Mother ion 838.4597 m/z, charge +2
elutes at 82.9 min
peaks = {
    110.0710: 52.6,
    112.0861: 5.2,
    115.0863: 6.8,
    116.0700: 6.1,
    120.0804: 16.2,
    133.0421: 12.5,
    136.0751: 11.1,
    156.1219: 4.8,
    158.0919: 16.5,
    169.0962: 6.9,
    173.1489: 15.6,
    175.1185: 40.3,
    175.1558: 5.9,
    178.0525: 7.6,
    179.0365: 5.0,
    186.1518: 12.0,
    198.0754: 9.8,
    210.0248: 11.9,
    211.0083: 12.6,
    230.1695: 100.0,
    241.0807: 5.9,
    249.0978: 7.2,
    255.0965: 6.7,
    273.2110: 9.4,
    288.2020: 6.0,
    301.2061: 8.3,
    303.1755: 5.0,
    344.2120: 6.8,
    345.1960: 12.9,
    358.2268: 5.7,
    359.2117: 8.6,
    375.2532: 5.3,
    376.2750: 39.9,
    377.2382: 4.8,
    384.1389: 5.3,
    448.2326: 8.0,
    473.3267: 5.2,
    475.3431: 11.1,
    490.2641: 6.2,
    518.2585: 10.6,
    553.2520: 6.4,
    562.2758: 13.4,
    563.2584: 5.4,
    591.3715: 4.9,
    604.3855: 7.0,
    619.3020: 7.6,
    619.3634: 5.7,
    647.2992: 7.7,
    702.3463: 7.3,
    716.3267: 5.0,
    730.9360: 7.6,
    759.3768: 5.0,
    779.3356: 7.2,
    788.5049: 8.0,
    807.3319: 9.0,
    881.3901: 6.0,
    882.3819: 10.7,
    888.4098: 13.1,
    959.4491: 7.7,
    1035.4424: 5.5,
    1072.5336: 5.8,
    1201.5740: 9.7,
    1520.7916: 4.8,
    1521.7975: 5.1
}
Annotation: 230.1695 cleaved tag, 345.1960 b1, 376.2750 y1, 475.3431 y2, 604.3855 y3, 702.3463 b3, 759.3768 b4, 788.5049 y5, 888.4098 b5, 959.4491 b6, 1072.5336 b7, 1201.5740 b8
Top candidate: [TMT6plex]-DK[Succinyl]EGEALEVK[TMT6plex]
Conf.: probable
Calculated monoisotopic mass: 1674.9082 Da
Intensity explained: 32%
Bonds covered: 8 of 9
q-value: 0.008
Taxon: Homo sapiens
Order not shown by the fragments: K2-E3

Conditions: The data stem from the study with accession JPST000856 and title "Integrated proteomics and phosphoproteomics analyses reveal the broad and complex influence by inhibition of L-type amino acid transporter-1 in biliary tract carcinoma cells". The sample is from Homo sapiens. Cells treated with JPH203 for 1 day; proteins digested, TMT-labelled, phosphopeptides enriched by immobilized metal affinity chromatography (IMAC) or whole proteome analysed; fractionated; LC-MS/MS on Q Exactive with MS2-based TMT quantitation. Conditions of this sample: strain: HuCCT1; material: biliary tract cancer cells; extract: whole proteome. The protein sample was treated with trypsin for digestion. MS/MS acquired on Q Exactive.